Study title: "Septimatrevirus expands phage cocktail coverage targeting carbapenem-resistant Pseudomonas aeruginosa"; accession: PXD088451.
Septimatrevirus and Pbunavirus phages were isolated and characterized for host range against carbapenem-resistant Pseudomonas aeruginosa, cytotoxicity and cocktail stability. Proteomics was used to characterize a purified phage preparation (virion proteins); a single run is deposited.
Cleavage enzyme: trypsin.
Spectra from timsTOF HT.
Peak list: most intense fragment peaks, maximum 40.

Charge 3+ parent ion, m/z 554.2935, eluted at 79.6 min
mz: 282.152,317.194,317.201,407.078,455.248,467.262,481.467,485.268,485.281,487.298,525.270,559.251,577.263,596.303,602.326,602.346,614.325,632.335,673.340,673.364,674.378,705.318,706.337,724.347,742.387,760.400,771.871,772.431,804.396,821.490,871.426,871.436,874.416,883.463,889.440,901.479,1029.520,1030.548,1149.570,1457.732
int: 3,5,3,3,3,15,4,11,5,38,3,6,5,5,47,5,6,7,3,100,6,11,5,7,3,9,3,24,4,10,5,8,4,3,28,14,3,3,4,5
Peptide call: AIQTAFQEVADGLAAR
Reliability: 0.99
Close rivals: nothing close
Modifications: none
Monoisotopic mass: 1659.8580 Da
Precursor error: +0.4 ppm
Intensity explained: 73%
Cleavages seen: 8 of 15
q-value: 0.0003
Order not shown by the fragments: A1-A5, G12-L13, A14-R16
Matched peaks: 317.194 -> y(3), 487.298 -> y(5), 602.326 -> y(6), 673.364 -> y(7), 772.431 -> y(8), 901.479 -> y(9), 1029.520 -> y(10), 485.268 -> b(5), 632.335 -> b(6), 760.400 -> b(7), 889.440 -> b(8), 883.463 -> y(9)-H2O, 467.262 -> b(5)-H2O, 614.325 -> b(6)-H2O, 742.387 -> b(7)-H2O, 871.426 -> b(8)-H2O